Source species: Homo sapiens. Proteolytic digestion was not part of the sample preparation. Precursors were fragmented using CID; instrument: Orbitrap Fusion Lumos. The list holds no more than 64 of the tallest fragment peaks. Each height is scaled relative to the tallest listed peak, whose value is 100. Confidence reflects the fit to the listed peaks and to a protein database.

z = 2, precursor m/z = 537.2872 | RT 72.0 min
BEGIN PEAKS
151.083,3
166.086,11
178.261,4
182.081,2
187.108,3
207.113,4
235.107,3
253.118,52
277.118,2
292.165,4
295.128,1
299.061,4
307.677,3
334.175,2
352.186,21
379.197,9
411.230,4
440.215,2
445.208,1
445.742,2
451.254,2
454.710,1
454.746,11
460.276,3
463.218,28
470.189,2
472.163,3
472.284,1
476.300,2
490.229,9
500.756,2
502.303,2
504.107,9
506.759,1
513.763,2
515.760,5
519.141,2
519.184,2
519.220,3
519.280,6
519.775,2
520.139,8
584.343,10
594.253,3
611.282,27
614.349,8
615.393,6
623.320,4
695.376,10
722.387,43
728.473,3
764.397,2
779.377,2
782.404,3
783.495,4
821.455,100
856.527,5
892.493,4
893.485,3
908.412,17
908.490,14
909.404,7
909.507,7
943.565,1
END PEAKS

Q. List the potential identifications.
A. KYSPFVVSF [very high]

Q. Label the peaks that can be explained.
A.
166.086: y1
187.108: int. VS
235.107: y2-H2O
253.118: y2
292.165: b2
334.175: y3-H2O
352.186: y3
379.197: b3
411.230: b7 2+
445.742: b8-H2O 2+
451.254: y4
454.746: b8 2+
623.320: b5
695.376: y6
722.387: b6
764.397: y7-H2O
782.404: y7
821.455: b7
908.490: b8
Probably mixed in: KYPLLLQSI/2 at m/z 537.83, with y4 460.276, b4 502.303, b6 728.473, y7 783.495, b7 856.527, b8 943.565